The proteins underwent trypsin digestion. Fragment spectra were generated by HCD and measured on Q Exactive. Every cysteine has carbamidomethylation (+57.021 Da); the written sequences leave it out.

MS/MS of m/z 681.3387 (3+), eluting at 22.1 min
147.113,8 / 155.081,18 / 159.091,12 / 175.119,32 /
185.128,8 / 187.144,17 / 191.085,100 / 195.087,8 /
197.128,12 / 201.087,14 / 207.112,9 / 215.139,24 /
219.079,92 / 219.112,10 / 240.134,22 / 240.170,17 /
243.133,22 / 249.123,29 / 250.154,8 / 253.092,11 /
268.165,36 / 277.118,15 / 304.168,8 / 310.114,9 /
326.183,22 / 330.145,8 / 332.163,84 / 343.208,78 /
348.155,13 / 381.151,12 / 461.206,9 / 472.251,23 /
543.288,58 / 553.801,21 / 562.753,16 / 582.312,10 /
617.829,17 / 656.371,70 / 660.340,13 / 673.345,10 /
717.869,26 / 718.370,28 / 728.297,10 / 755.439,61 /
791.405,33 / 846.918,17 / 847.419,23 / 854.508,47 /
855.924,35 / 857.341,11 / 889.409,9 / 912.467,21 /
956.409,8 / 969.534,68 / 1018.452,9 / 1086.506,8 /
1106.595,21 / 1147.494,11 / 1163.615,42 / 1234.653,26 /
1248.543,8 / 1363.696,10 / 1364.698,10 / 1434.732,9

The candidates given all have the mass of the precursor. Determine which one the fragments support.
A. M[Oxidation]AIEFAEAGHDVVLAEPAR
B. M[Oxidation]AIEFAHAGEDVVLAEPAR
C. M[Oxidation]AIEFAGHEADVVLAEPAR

Candidate A: M[Oxidation]AIEFAEAGHDVVLAEPAR.

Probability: 99%
Explained peaks:
155.081 → b2-CH4SO
175.119 → y1
185.128 → int(AI)
191.085 → a2
195.087 → int(GH)
201.087 → int(AE)
219.079 → b2
219.112 → int(FA)
243.133 → int(IE)
249.123 → int(EF-CO)
253.092 → int(HD)
268.165 → b3-CH4SO
277.118 → int(EF)
304.168 → a3
310.114 → int(GHD)
326.183 → y3-NH3
330.145 → int(EFA-H2O)
332.163 → b3
343.208 → y3
348.155 → int(EFA)
381.151 → int(AGHD)
461.206 → b4
472.251 → y4
543.288 → y5
553.801 → y10^2
582.312 → y11^2
617.829 → y12^2
656.371 → y6
673.345 → y13-H2O^2
717.869 → y14^2
718.370 → y14^2 13C
755.439 → y7
791.405 → y15^2
846.918 → y16-H2O^2
847.419 → y16-NH3^2
854.508 → y8
855.924 → y16^2
912.467 → y17^2
969.534 → y9
1106.595 → y10
1163.615 → y11
1234.653 → y12
1363.696 → y13
1364.698 → y13 13C
1434.732 → y14
Likely co-fragmented peptide: ITEESFDYVMK (2+), giving y1 147.113, b2 215.139, y7 889.409, y8 1018.452, y9 1147.494, y10 1248.543